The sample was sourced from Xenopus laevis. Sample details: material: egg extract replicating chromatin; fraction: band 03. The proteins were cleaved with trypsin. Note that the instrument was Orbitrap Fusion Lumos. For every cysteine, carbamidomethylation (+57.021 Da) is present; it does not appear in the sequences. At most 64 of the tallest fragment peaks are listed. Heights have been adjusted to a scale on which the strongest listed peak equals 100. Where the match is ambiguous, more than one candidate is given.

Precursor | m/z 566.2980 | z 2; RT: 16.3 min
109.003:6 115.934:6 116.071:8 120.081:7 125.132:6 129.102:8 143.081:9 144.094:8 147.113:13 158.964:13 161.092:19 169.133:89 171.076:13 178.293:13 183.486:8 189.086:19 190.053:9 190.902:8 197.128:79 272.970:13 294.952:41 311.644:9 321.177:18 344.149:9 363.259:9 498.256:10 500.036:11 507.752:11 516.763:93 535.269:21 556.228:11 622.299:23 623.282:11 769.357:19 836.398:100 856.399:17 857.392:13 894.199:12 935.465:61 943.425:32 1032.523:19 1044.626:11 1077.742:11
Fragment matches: 147.113 y(1) | 321.177 y(3) | 535.269 y(5) | 836.398 y(8) | 935.465 y(9) | 1032.523 y(10) | 516.763 y(10)^2+ | 197.128 b(2) | 498.256 b(5) | 129.102 y(1)-H2O | 169.133 a(2)
Interpretation: VPVSDVVDSSK (very strong)
Theoretical neutral mass: 1130.5819 Da
Explained intensity: 55%
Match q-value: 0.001
Source protein: Filamin-A isoform X1 (LOC108704467, A0A8J1LHR3)
Protein positions: 1439-1449
Organism: Xenopus laevis